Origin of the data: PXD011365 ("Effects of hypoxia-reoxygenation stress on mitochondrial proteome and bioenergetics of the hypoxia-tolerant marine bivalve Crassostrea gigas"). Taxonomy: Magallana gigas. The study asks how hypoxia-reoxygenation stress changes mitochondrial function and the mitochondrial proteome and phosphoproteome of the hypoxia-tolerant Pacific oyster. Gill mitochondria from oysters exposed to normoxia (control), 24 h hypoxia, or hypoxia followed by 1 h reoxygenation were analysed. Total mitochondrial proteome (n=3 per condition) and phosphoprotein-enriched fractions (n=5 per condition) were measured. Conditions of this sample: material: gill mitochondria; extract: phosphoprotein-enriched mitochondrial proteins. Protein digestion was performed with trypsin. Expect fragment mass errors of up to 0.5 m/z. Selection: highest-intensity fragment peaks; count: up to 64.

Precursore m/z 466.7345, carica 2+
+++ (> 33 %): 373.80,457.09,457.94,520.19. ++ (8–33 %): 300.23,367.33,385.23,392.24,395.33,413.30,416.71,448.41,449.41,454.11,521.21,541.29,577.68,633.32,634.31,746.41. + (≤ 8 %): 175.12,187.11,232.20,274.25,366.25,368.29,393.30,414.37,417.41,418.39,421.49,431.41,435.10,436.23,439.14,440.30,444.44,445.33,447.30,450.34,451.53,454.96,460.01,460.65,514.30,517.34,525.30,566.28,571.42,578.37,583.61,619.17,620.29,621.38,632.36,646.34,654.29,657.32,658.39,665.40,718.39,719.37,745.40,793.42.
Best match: ADLIQC(+57.02)GR, probability 0.99
PTMs: carbamidomethylation on C6 | Calculated monoisotopic mass: 931.4546 Da | Error: -0.1 ppm | Matched intensity: 46% | Backbone bonds with an ion: 6 of 7 | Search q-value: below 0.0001 | Source protein: ER membrane protein complex subunit 1 (CGI_10002987, K1RUM2) | Location: 139-146 | Taxon: Magallana gigas | Precursor neutral mass: 931.454 Da | Residues the ladder does not order: A1-D2
Peak annotations: 175.12: y1, 232.20: y2, 392.24: y3, 520.19: y4, 633.32: y5, 746.41: y6, 373.80: y6²⁺, 187.11: b2, 300.23: b3, 413.30: b4, 541.29: b5, 395.33: b4-H2O, 385.23: a4, 393.30: y3+i, 414.37: b4+i, 521.21: y4+i, 634.31: y5+i